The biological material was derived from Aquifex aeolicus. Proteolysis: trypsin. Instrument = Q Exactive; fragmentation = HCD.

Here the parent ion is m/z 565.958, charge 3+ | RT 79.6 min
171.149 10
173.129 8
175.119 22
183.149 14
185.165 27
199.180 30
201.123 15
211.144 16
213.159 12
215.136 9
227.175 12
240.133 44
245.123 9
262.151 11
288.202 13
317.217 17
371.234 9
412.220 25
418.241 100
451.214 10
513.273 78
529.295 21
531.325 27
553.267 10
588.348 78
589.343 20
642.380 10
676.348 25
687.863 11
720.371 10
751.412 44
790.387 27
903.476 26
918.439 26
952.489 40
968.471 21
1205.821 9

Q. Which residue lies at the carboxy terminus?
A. Arginine, written R.

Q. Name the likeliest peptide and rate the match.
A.
1) EKPIIM[Oxidation]GC[Carbamidomethyl]YGIGVSR (0.99)

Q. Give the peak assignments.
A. y1 at 175.119; b2-H2O at 240.133; y2-NH3 at 245.123; y2 at 262.151; y4 at 418.241; y5 at 531.325; y6 at 588.348; y7 at 751.412; y9 at 968.471

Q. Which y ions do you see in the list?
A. y1, y2, y4, y5, y6, y7 and y9.

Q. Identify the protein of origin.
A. Proline--tRNA ligase (proS, O66690), residues 433 to 447.